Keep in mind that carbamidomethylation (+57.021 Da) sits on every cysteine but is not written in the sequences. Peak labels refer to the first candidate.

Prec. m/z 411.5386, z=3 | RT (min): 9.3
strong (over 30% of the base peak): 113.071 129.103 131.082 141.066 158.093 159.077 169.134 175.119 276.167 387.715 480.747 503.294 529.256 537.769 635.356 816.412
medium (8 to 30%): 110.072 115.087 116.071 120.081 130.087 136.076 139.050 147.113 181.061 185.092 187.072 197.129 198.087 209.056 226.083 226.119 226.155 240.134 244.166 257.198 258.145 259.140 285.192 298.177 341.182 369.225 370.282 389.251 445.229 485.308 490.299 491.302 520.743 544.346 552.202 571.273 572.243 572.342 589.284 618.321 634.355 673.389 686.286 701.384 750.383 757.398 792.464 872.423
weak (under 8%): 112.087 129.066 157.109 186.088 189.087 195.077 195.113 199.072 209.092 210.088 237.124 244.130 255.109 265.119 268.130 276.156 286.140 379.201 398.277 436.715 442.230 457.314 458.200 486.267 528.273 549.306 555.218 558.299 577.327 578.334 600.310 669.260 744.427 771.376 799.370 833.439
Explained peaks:
- immonium R-NH3, 112.087
- a_2, 131.082
- b_2-H2O, 141.066
- y_1-H2O, 157.109
- y_1-NH3, 158.093
- b_2, 159.077
- y_1, 175.119
- b_3-H2O, 255.109
- y_2-NH3, 259.140
- y_2, 276.167
- y_6-NH3(2+), 379.201
- y_6(2+), 387.715
- y_3, 389.251
- y_7-NH3(2+), 436.715
- y_7(2+), 445.229
- int. ADRD, 458.200
- y_8(2+), 480.747
- y_4-NH3, 486.267
- y_4, 503.294
- b_10-H2O(2+), 520.743
- y_9-NH3(2+), 529.256
- y_9(2+), 537.769
- y_5-H2O, 600.310
- y_5, 618.321
- y_6-NH3, 757.398
- y_7-NH3, 872.423
First choice: GTNADRDNLTR
Posterior probability: 99%
Calculated monoisotopic mass: 1231.5905 Da; Precursor error: +2.8 ppm; Cleavages seen: 9 of 10; Organism: Mus musculus; Precursor neutral mass: 1231.594 Da

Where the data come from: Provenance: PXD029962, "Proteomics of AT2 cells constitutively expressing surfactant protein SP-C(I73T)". Sample: Mus musculus. Conditions of this sample: strain: C57BL/6J; material: isolated lung alveolar type 2 cells; genotype: Sftpc I73T knock-in with Emc3 deletion in AT2 cells (I73T/CreERT;Emc3 flox/flox). Protein digestion was performed with trypsin. Instrument: Q Exactive HF; fragmentation: HCD.